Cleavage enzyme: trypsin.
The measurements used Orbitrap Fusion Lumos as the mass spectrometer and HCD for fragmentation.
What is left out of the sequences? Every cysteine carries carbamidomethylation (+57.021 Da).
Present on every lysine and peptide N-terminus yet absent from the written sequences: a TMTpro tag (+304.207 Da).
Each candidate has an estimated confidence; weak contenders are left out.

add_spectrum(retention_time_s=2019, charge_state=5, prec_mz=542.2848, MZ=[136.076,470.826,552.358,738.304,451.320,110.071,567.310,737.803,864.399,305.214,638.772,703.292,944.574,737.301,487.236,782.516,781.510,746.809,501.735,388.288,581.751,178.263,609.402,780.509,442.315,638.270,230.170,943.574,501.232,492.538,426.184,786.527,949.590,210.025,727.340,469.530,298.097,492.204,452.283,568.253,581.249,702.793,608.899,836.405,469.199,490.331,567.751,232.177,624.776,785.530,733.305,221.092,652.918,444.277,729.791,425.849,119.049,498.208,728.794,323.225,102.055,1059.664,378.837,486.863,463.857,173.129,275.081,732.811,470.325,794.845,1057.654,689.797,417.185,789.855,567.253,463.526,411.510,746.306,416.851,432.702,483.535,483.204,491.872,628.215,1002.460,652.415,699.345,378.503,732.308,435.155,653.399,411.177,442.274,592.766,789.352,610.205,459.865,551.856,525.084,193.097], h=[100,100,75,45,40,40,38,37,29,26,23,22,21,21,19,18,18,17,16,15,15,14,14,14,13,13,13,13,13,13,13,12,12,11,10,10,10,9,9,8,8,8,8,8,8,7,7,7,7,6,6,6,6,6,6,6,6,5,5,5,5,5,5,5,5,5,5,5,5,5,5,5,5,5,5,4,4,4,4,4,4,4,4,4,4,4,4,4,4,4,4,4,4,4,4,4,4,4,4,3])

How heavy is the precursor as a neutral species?
Applying (m/z − 1.00728) × 5 yields 2706.388 Da.

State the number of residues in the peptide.
A total of 14 residues.

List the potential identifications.
1. FDCHHCNESLYGKK, probability 99%

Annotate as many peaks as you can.
102.055 is imm E | 110.071 is imm H | 136.076 is imm Y | 193.097 is internal YG-CO | 221.092 is internal YG | 275.081 is internal CN | 298.097 is internal CH | 305.214 is cleaved tag | 425.849 is b7(3+) | 432.702 is b4(2+) | 435.155 is internal CHH | 442.315 is y2(2+) | 451.320 is y1 | 452.283 is b1 | 470.826 is y3(2+) | 490.331 is internal GK | 501.232 is b5(2+) | 501.735 is b5(2+) 13C | 552.358 is y4(2+) | 567.310 is b2 | 581.249 is b6(2+) | 608.899 is y5(2+) | 638.270 is b7(2+) | 652.415 is y6(2+) | 652.918 is y6(2+) 13C | 653.399 is internal YGK | 699.345 is a3 | 702.793 is b8(2+) | 727.340 is b3 | 737.301 is b9-H2O(2+) | 746.306 is b9(2+) | 836.405 is a4 | 864.399 is b4

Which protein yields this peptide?
Four and a half LIM domains protein 2 (Fhl2, O70433), residues 5 to 18.

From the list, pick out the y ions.
y1, y2, y3, y4, y5 and y6.